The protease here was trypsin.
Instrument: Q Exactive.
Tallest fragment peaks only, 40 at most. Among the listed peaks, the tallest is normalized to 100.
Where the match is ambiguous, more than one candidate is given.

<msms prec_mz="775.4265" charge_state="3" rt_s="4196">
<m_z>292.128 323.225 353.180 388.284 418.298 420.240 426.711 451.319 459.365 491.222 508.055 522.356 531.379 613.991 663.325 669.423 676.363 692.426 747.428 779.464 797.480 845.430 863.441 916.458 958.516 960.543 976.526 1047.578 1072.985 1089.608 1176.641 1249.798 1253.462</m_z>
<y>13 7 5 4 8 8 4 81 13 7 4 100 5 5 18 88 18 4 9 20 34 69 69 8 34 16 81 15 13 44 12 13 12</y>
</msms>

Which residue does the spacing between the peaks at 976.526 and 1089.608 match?
The peaks are 113.082 apart, matching leucine or isoleucine (L/I) with residue mass 113.084.

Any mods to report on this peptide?
Yep: a TMTpro tag on the N-terminus and a TMTpro tag on K15.

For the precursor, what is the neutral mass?
It comes to 2323.258 Da, via (m/z − 1.00728) × 3.

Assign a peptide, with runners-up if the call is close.
[+304.2071]-DQDLSILSTSYQFAK[+304.2071] - confident

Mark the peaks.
{"292.13": "int YQ", "420.24": "b1", "451.32": "y1", "522.36": "y2", "663.33": "b3", "669.42": "y3", "797.48": "y4", "845.43": "b5-H2O", "863.44": "b5", "958.52": "b6-H2O", "960.54": "y5", "976.53": "b6", "1047.58": "y6", "1089.61": "b7", "1176.64": "b8"}

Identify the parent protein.
Zinc finger FYVE domain-containing protein 16 (ZFYVE16, Q7Z3T8), residues 1438 to 1452.

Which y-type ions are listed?
y1, y2, y3, y4, y5 and y6.

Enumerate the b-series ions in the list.
b1, b3, b5, b6, b7 and b8.